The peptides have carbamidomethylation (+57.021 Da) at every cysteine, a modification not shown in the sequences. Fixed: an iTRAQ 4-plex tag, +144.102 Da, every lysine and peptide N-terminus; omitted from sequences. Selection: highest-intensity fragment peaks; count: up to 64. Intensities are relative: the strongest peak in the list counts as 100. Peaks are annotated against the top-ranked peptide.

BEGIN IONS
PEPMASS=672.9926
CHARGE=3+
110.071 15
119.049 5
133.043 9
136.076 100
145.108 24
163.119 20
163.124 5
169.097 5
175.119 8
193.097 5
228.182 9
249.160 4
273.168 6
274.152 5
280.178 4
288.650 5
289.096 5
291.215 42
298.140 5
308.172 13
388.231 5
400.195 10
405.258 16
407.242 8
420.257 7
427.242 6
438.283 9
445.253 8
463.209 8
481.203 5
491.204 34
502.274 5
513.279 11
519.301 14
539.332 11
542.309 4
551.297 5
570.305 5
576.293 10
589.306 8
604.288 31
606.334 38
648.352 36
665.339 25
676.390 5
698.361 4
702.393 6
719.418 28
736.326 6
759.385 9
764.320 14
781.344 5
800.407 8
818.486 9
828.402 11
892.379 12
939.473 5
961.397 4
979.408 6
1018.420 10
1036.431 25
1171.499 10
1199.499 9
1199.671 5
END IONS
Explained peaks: y1 (291.215), y2 (405.258), y3 (519.301), y4 (606.334), y5 (719.418), y6 (818.486), b1 (274.152), b3 (491.204), b4 (604.288), b5 (764.320), b6 (892.379), b7 (979.408), b8 (1036.431), b9 (1199.499), y2-NH3 (388.231), y3-NH3 (502.274), y4-NH3 (589.306), y5-NH3 (702.393), b7-H2O (961.397), b8-H2O (1018.420), a3 (463.209), a4 (576.293), a5 (736.326), a9 (1171.499), int(CQ) (289.096), immonium C(cam) (133.043), immonium Y (136.076), tag ion (145.108)
Best match: EGCICQSGYVLSNNK (confident)
PTMs: only the fixed ones; Calculated monoisotopic mass: 2015.9648 Da; Precursor error: -4.4 ppm; Intensity explained: 61%; Cleavages seen: 13 of 14; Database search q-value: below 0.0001

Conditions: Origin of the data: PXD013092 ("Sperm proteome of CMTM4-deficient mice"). Organism: Mus musculus. The sample: material: sperm; itraq mix: Cmtm4 knockout and wild type. Proteolysis: trypsin. Spectra were acquired on Q Exactive.